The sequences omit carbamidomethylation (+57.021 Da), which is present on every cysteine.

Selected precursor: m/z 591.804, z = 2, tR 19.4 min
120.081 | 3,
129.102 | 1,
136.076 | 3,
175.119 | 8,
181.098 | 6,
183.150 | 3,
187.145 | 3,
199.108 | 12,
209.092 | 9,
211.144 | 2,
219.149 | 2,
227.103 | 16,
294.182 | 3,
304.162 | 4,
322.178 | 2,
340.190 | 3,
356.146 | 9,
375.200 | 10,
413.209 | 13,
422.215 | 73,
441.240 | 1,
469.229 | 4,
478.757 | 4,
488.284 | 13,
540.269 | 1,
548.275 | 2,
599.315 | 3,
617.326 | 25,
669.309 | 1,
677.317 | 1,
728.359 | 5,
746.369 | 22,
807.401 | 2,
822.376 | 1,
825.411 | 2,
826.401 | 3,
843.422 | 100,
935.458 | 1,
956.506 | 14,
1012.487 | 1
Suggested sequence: EPLPEELAER
Est. probability: 99%
Next best: none found
Mods: none; Chemical formula: C51H83N13O19; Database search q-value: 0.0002; Source protein: RNA polymerase sigma factor RpoD (rpoD, Q9KUK1); Residues: 489-498; Protein's organism: Vibrio cholerae; Precursor neutral mass: 1181.593 Da
Matched peaks:
175.119	y1 +R
304.162	y2 +E
375.200	y3 +A
488.284	y4 +L
617.326	y5 +E
746.369	y6 +E
843.422	y7 +P
422.215	y7(2+)
956.506	y8 +L
478.757	y8(2+)
227.103	b2 +EP
340.190	b3 +L
599.315	y5-H2O
728.359	y6-H2O
825.411	y7-H2O
826.401	y7-NH3
413.209	y7-H2O(2+)
209.092	b2-H2O
322.178	b3-H2O
548.275	b5-H2O
677.317	b6-H2O
199.108	a2
183.150	int. PL-CO
211.144	int. PL
356.146	int. PEE
469.229	int. LPEE
540.269	int. PEELA
669.309	int. PEELAE

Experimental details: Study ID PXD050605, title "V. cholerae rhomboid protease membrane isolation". The sample is from Vibrio cholerae O1 biovar El Tor str. N16961. Enzyme used for proteolysis: trypsin. Spectra from Orbitrap Fusion Lumos.